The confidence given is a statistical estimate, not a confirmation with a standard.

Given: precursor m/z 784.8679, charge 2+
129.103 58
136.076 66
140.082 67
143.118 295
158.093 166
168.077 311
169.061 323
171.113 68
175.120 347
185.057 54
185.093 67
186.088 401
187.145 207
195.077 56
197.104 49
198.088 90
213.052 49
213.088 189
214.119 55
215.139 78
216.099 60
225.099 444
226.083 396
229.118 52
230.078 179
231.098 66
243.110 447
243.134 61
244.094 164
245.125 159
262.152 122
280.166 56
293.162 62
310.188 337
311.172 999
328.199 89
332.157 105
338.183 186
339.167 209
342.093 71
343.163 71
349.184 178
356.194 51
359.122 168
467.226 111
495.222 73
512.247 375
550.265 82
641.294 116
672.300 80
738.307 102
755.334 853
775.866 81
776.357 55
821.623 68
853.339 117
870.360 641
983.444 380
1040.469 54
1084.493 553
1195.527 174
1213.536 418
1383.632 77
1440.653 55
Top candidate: QGGIETIDNEYSSR
Estimated probability: 99%
Modifications: none
Cleavages seen: 13 of 13
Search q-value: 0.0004
Peak annotations:
136.076: Y immonium
143.118: GI-CO internal
158.093: a_2+
168.077: b_2-H2O+
169.061: b_2-NH3+
171.113: GI internal
175.120: y_1+
186.088: b_2+
187.145: TI-CO internal
213.088: ET-H2O internal
215.139: TI internal
216.099: NE-CO internal
225.099: b_3-H2O+
226.083: b_3-NH3+
229.118: ID internal
230.078: DN internal
231.098: ET internal
243.110: b_3+
243.134: IE internal
244.094: NE internal
245.125: y_2-NH3+
262.152: y_2+
328.199: a_4+
332.157: y_3-NH3+
338.183: b_4-H2O+
339.167: b_4-NH3+
343.163: IDN internal
349.184: y_3+
356.194: b_4+
359.122: DNE internal
467.226: b_5-H2O+
495.222: y_4-NH3+
512.247: y_4+
641.294: y_5+
738.307: y_6-NH3+
755.334: y_6+
775.866: parent-H2O++
776.357: parent-NH3++
853.339: y_7-NH3+
870.360: y_7+
983.444: y_8+
1084.493: y_9+
1195.527: y_10-H2O+
1213.536: y_10+
1383.632: y_12+
1440.653: y_13+

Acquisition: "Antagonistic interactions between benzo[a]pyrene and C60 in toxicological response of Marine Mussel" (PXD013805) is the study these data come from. Taxon: Mytilus galloprovincialis. Digestive gland homogenised in RIPA buffer; 100 µg protein digested by FASP with trypsin, STAGE-tip cleanup; nano RSLC separation, positive ESI on Orbitrap Velos Pro, data-dependent top-10 CID, label-free. Sample conditions: material: digestive gland. Digestion was done with trypsin. The peptides were measured on LTQ Orbitrap Velos.